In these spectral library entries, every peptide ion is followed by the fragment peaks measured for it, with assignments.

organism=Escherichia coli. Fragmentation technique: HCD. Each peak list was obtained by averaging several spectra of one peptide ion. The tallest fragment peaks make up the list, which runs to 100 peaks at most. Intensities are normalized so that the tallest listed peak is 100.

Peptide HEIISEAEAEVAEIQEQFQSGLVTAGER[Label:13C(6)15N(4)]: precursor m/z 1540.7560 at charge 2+
267.11(100)[b2] 362.18(73)[b3-H2O] 110.07(70)[imm. H] 380.19(61)[b3] 284.14(45) 239.11(27)[a2] 249.10(22)[b2-H2O] 493.28(22)[b4]
802.43(22) 397.22(22) 185.13(22)[y1] 404.21(21) 512.25(20) 256.14(20) 120.08(20)[imm. F] 1314.67(18)
129.10(16) 543.27(16)[y5] 632.32(13) 780.39(12)[b7] 654.36(12) 899.48(12)[y9] 519.24(12) 137.12(12)
90.09(12) 136.08(11) 682.35(11) 286.14(11) 221.10(11) 159.09(11) 909.43(11)[b8] 197.13(10)
442.23(10)[y4] 1109.51(10)[b10] 215.14(10)[int. EI-CO] 1313.67(9) 980.46(9)[b9] 709.35(9)[b6] 169.10(9) 211.14(9)
465.28(9)[a4] 183.15(9) 147.11(9) 194.09(9) 812.45(9)[y8] 399.22(9) 244.16(9) 243.13(8)[int. EI]
691.34(8)[b6-H2O] 176.08(8) 333.18(8) 227.17(8)[int. II] 910.45(8) 228.13(8) 917.45(8) 187.07(8)[int. GE]
101.07(8)[imm. Q] 642.34(8)[y6] 169.13(7) 173.13(7) 569.27(7) 501.24(7) 562.30(7)[b5-H2O] 796.44(7)
580.31(7)[b5] 175.12(7) 795.44(7) 235.12(7) 282.18(7) 242.15(6)[int. IQ] 344.17(6) 1027.54(6)[y10]
1174.60(6)[y11] 155.08(6) 125.07(6) 229.12(6)[int. EV] 258.14(6)[int. SGL] 199.18(6)[int. II-CO] 767.44(6) 510.31(6)
244.09(6) 102.05(6)[imm. E] 93.04(6) 226.12(6) 357.18(6) 369.23(6) 227.10(5) 200.14(5)
143.12(5) 183.11(5) 213.09(5) 254.15(5) 216.10(5)[int. QS] 185.09(5) 240.13(5)[int. SGL-H2O] 130.09(5)
312.15(5) 212.10(5) 1302.66(5)[y12] 1031.54(5)
P(correct): 99%